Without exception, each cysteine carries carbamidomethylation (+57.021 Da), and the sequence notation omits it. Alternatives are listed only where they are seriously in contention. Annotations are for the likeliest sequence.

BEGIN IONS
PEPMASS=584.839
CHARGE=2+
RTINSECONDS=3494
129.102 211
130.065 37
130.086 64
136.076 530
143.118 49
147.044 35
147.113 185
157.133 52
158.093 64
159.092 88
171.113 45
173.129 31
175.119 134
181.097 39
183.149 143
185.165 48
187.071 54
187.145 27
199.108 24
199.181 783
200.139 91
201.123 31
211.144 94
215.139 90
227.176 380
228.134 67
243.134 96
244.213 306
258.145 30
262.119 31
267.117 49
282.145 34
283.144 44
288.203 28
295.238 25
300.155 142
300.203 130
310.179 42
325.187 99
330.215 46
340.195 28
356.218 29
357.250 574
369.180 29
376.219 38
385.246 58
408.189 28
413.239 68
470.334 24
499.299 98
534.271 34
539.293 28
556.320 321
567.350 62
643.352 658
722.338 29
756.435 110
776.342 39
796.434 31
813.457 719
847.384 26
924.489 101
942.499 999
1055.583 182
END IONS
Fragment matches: 175.119 = y1 +R; 288.203 = y2 +L; 499.299 = y4 +PN; 556.320 = y5 +G; 643.352 = y6 +S; 756.435 = y7 +L; 813.457 = y8 +G; 942.499 = y9 +E; 1055.583 = y10 +L; 227.176 = b2 +IL; 356.218 = b3 +E; 413.239 = b4 +G; 158.093 = y1-17; 539.293 = y5-17; 796.434 = y8-17; 924.489 = y9-18; 199.181 = a2; 385.246 = a4; 143.118 = GL-28 internal; 171.113 = GL internal; 173.129 = LS-28 internal; 187.071 = EG internal; 200.139 = NL-28 internal; 201.123 = LS internal; 215.139 = LE-28 internal; 228.134 = NL internal; 243.134 = LE internal; 258.145 = GLS internal; 282.145 = LEG-18 internal; 300.155 = LEG internal; 325.187 = PNL internal
First choice: ILEGLSGPNLR
Estimated confidence: firm
Alternative assignments: none found
Molecular formula: C51H89N15O16; Matched intensity: 64%; Backbone bonds with an ion: 9 of 10; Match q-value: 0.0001

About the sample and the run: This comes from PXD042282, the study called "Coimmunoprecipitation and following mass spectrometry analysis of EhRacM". Organism(s): Entamoeba histolytica HM-1:IMSS. Recorded for this sample: strain: HM-1:IMSS; material: trophozoites; genotype: HA-EhRacM overexpression; treatment: DSP crosslinking; medium: BIS medium; extract: anti-HA co-immunoprecipitation eluate. Proteins were digested with trypsin. Tandem mass spectra were obtained on Orbitrap Fusion Lumos.